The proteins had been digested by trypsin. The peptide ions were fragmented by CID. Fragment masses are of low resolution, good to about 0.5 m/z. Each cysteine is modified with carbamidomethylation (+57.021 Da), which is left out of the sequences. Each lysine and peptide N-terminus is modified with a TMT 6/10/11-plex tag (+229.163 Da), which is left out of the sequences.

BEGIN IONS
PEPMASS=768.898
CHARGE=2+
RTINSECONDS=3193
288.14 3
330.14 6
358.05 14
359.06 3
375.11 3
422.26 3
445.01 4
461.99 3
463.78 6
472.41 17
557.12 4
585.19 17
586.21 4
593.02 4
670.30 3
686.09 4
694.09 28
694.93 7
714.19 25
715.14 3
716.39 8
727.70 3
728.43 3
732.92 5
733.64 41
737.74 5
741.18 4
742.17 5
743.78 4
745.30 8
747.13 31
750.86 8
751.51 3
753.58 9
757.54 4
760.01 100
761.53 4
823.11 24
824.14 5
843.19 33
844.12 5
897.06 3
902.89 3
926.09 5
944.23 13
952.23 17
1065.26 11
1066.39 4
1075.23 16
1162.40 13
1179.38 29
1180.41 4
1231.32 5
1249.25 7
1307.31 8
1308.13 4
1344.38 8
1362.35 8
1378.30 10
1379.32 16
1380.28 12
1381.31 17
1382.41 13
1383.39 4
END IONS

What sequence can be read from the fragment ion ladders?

Precursor m/z 768.898 at 2+ works out to 1535.781 Da neutral mass.

The y series goes from the C-terminus, and its starting value is water plus a proton (19.018):
y? 375.11: +356.09 = a gap that this step does not resolve
y? 461.99: +86.88 = S
y? 593.02: +131.03 = M
y? 694.09: +101.07 = T
y? 823.11: +129.02 = E
y? 952.23: +129.12 = E
y? 1065.26: +113.03 = L/I
y? 1179.38: +114.12 = N
Difference between MH+ and the last y ion: 357.41 = Q with the terminal +229.16

Starting from a proton (1.007), the b series reads from the N-terminus:
b1 358.05: +357.04 = Q with the terminal +229.16
b3 585.19: +227.14 = a mass that would fit A + R, or L/I + N, or Q + V
b4 714.19: +129.00 = E
b5 843.19: +129.00 = E
b6 944.23: +101.04 = T
b7 1075.23: +131.00 = M
b8 1162.40: +87.17 = S
b9 1249.25: +86.85 = S
b10 1362.35: +113.10 = L/I
Beyond the last b ion, up to the whole peptide (MH+, less water): 156.43 = R

The spectrum is assigned to QNLEETMSSLR, calculated mass 1535.782 Da. Note that the steps do not separate L from I.

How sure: near certain, 99%
Fragment matches:
375.11 → y3
461.99 → y4
593.02 → y5
694.09 → y6
823.11 → y7
952.23 → y8
1065.26 → y9
1179.38 → y10
358.05 → b1
585.19 → b3
714.19 → b4
843.19 → b5
944.23 → b6
1075.23 → b7
1162.40 → b8
1249.25 → b9
1362.35 → b10
445.01 → y4-NH3
1231.32 → b9-H2O
1344.38 → b10-H2O
330.14 → a1
557.12 → a3
686.09 → a4
760.01 → precursor-H2O++
359.06 → b1 isotope
586.21 → b3 isotope
694.93 → y6 isotope
715.14 → b4 isotope
824.14 → y7 isotope
844.12 → b5 isotope
1066.39 → y9 isotope
1180.41 → y10 isotope